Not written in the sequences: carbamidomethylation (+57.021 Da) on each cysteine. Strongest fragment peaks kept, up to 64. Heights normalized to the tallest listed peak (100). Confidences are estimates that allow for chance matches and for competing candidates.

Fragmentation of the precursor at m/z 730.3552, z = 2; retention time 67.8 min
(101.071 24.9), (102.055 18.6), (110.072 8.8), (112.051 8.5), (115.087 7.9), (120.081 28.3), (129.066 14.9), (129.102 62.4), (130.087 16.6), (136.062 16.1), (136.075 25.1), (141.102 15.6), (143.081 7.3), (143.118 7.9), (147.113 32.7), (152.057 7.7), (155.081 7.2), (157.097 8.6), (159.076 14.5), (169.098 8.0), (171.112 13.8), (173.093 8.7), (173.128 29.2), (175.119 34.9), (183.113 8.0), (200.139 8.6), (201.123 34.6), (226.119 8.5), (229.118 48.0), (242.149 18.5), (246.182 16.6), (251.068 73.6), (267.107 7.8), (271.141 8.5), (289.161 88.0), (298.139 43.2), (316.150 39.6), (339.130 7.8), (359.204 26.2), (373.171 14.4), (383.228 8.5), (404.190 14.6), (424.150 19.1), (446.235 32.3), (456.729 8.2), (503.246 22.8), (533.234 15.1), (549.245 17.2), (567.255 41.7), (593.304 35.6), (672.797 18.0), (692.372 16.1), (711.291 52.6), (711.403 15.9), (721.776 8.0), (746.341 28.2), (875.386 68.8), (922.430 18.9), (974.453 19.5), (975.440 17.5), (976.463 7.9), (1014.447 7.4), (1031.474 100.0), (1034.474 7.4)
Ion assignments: {"y1 +R": 175.119, "y2 +N": 289.161, "y3 +D": 404.190, "y4 +E": 533.234, "y6 +NV": 746.341, "y7 +E": 875.386, "y8 +V": 974.453, "y9 +G": 1031.474, "b2 +LD": 229.118, "b3 +S": 316.150, "y9-NH3": 1014.447, "b3-H2O": 298.139, "a2": 201.123, "int(DSIG)": 373.171, "imm. E": 102.055}
Proposed peptide: LDSIGVENVEDNR
Est. probability: 0.99
Modified residues: none
Molecular formula: C59H98N18O25
Theoretical neutral mass: 1458.6951 Da
Error: +0.5 ppm
Intensity explained: 39%
Bonds covered: 10 of 12
Order not shown by the fragments: L1-D2, N8-V9

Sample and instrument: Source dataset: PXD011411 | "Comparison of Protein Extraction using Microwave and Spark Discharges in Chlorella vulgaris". Species sampled: Chlorella vulgaris. Sample details: material: whole cells; treatment: spark discharge; extract: pellet; time: directly processed. Digestion: trypsin. Mass spectrometer Q Exactive, fragmentation HCD.